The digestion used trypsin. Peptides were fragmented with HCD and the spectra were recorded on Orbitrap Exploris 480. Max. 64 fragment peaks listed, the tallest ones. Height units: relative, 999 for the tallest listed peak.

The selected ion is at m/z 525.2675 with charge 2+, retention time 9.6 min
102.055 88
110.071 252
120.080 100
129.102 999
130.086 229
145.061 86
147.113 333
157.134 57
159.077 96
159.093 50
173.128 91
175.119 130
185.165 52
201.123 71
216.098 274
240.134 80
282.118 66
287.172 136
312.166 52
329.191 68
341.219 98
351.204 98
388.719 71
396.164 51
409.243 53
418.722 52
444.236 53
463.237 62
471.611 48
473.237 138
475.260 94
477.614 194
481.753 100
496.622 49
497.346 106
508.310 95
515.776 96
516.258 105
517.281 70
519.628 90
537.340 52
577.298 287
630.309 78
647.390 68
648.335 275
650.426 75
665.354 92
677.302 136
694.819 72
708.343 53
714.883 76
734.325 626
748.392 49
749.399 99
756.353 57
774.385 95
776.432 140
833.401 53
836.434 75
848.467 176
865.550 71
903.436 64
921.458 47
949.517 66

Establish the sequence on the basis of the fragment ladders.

Precursor m/z = 525.2675, charge = 2+, neutral mass = 1048.520 Da.

y series (read from the C-terminus; start 19.018, water plus a proton):
y1 147.113: +128.095 = K
y3 351.204: +204.091 = maybe F + G; order not shown
y5 577.298: +226.094 = maybe E + P; order not shown
y6 648.335: +71.037 = A
y7 776.432: +128.097 = K
Subtract the last y ion from the whole peptide (MH+): 273.10 = maybe S + W; order not shown

Beginning at a proton (1.007), read the b ions from the N-terminus:
b2 145.061: +144.054 = maybe G + S; order not shown
b ion 473.237: +328.176 = a gap, left open
b ion 756.353: +283.116 = maybe P + W; order not shown
MH+ less water exceeds the last b ion by 275.16, corresponding to maybe F + K; order not shown

Between the cleavages of b 145.061 and y 776.432, by the precursor mass: 129.04 = E
Between the cleavages of b 756.353 and y 351.204, by the precursor mass: 57.02 = G
Between the cleavages of b 756.353 and y 147.113, by the precursor mass: 147.07 = F

These steps get as far as <gap 144.054>EKA<gap 226.094>GFK, leaving the gaps open.

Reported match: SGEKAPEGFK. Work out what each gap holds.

144.054 Da is SG, whose residues add up to 144.053.
226.094 Da is PE, whose residues add up to 226.095.
Total: 1048.519 Da calculated, 1048.520 Da from the precursor.

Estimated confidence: 99%
Fragment matches: {"y1 +K": 147.113, "y3 +GF": 351.204, "y5 +PE": 577.298, "y6 +A": 648.335, "y7 +K": 776.432, "y7++": 388.719, "y9++ +GE": 481.753, "b2 +SG": 145.061, "b5 +EKA": 473.237, "b8 +PEG": 756.353, "y1-H2O": 129.102, "y1-NH3": 130.086, "y8-H2O++": 444.236, "p-H2O++": 516.258, "immonium E": 102.055, "immonium F": 120.080}
Probable co-eluting peptide: TGGVGGCSTPGR, 2+, precursor 524.74. Ions: b2 159.077, y1 175.119, b3 216.098, y3 329.191, y7 677.302, y8 734.325